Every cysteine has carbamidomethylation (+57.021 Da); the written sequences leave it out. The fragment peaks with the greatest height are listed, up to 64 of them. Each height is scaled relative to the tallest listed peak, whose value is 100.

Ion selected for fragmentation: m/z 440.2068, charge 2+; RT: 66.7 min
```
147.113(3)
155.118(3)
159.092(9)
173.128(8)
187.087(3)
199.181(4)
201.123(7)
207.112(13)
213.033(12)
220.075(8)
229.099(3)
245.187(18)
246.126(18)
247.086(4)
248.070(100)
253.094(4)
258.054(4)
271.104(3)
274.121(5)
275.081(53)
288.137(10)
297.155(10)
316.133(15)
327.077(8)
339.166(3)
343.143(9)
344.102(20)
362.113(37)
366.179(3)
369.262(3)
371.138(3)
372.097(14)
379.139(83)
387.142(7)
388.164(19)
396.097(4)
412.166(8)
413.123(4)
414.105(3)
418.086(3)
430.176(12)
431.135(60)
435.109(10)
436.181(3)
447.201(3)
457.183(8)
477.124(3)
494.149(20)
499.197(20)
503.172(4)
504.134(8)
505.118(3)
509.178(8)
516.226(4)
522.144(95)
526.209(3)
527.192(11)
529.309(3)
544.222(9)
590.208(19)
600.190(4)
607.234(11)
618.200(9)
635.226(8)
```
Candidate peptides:
#1 SCNCLLL (70%)
Observed mass: 878.399 Da
Assigned peaks: {"a2": 220.075, "y2": 245.187, "b2": 248.070, "b3-H2O": 344.102, "b3": 362.113, "int NCL": 388.164, "int CNC": 435.109, "a4": 494.149, "b4-H2O": 504.134, "b4-NH3": 505.118, "b4": 522.144, "a5": 607.234, "b5-NH3": 618.200, "b5": 635.226}

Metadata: The sample originates from Equus caballus. The proteins were cleaved with trypsin. Ion dissociation was performed by HCD.